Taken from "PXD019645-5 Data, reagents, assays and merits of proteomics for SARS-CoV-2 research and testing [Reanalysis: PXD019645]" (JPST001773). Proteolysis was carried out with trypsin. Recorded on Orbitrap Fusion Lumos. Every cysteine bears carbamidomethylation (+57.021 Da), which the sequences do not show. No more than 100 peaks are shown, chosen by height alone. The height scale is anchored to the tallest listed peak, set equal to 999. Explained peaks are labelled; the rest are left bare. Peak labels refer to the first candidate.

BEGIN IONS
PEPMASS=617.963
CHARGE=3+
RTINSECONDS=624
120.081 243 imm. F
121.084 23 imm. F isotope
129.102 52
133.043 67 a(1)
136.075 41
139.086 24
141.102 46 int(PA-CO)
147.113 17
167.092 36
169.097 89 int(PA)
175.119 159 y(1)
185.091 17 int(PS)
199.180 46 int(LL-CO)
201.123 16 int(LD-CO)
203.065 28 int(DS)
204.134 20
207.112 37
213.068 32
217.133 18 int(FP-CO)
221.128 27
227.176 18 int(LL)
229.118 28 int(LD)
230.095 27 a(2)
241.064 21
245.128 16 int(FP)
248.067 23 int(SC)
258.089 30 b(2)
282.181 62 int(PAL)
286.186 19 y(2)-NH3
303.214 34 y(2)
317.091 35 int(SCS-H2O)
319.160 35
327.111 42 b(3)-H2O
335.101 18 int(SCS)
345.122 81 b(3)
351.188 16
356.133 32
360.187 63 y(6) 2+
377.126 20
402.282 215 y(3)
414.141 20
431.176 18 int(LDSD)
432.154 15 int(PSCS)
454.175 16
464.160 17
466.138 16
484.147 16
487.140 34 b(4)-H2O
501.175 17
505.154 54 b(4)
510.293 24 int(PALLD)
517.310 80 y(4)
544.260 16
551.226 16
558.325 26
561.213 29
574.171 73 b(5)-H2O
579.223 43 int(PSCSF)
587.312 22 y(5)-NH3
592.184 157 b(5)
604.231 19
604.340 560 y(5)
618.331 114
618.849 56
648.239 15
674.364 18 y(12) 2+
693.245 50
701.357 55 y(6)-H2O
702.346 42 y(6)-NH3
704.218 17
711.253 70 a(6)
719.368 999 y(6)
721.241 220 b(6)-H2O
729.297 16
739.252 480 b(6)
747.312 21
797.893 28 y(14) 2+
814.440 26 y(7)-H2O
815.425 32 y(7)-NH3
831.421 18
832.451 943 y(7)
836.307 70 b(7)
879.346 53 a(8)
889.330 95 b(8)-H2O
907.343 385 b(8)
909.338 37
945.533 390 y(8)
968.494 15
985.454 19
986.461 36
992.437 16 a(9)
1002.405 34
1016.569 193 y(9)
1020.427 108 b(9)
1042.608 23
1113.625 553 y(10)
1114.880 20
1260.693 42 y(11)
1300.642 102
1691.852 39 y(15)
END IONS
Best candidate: CPSCSFPALLDSDVKR - very strong
Modified residues: only the fixed ones | Elemental formula: C78H126N22O26S2 | Bonds covered: 15 of 15 | Precursor neutral mass: 1850.867 Da | Residues whose order the peaks leave open: none